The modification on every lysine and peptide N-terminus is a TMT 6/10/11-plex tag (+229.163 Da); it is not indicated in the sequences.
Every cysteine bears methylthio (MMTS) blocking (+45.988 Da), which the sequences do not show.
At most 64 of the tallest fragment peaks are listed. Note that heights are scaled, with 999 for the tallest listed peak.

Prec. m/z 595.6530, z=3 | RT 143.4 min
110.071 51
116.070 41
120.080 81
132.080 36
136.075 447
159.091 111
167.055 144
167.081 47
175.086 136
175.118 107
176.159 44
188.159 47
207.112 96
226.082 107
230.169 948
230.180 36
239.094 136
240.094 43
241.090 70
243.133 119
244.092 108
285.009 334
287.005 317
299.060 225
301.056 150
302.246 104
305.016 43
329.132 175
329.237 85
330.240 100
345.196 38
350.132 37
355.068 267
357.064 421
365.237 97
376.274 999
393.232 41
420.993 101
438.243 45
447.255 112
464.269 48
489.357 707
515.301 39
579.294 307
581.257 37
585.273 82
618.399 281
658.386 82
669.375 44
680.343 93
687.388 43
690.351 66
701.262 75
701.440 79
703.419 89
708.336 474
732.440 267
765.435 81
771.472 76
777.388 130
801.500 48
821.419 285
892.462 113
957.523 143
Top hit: YADELAQM[Oxidation]ELK
Estimated probability: 99%
Other candidates: none close
Modified residues: oxidation on M8; Calculated mass: 1783.9432 Da; Precursor mass error: -3.4 ppm; Cleavages seen: 10 of 10; Precursor neutral mass: 1783.937 Da; Order not shown by the fragments: none
Peak labels: y1 (376.274), y2 (489.357), y3 (618.399), y4 (765.435), b1 (393.232), b2 (464.269), b3 (579.294), b4 (708.336), b5 (821.419), b6 (892.462), y4-CH4SO (701.440), y5-H2O++ (438.243), a1 (365.237), a4 (680.343), Imm-Y (136.075), tag ion (230.169)

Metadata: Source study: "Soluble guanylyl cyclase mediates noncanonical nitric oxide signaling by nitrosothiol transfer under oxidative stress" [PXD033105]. Organisms in this study: Mus musculus and Rattus norvegicus. Proteolysis: trypsin. Instrument for these spectra: Q Exactive HF.